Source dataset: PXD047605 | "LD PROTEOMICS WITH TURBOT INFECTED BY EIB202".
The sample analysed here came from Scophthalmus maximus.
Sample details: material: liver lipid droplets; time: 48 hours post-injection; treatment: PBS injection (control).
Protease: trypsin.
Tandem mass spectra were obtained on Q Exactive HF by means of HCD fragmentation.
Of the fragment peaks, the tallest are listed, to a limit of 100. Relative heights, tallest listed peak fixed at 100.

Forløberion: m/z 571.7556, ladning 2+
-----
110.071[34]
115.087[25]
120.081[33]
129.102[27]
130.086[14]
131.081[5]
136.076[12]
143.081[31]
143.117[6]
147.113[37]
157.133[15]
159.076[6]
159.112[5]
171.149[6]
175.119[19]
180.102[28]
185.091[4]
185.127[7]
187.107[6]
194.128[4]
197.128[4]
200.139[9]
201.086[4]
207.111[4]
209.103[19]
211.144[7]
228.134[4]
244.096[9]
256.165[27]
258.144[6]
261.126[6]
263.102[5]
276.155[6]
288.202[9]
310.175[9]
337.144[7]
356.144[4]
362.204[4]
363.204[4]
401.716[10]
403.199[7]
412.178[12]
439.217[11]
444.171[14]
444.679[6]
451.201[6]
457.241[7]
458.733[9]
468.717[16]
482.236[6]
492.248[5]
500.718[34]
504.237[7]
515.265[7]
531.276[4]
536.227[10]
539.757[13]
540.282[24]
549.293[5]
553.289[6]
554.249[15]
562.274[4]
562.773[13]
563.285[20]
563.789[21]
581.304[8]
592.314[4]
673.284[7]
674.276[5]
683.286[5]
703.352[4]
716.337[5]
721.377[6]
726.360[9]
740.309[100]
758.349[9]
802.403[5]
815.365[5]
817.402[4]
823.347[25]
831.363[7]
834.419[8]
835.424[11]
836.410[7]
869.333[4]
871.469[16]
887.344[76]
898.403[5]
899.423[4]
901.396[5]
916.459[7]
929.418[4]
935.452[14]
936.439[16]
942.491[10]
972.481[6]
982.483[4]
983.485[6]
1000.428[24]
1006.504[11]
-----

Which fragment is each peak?
147.11 -> y1; 276.16 -> y2; 439.22 -> y3; 554.25 -> y4; 683.29 -> y5; 740.31 -> y6; 887.34 -> y7; 444.17 -> y7^2+; 1000.43 -> y8; 500.72 -> y8^2+; 143.08 -> b2; 256.17 -> b3; 403.20 -> b4; 129.10 -> y1-H2O; 130.09 -> y1-NH3; 258.14 -> y2-H2O; 823.35 -> y7-CH4SO; 869.33 -> y7-H2O; 412.18 -> y7-CH4SO^2+; 468.72 -> y8-CH4SO^2+; 115.09 -> a2; 539.76 -> parent-CH4SO^2+; 136.08 -> imm(Y)

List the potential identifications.
1. AALM(+15.99)GEDYEK, 0.99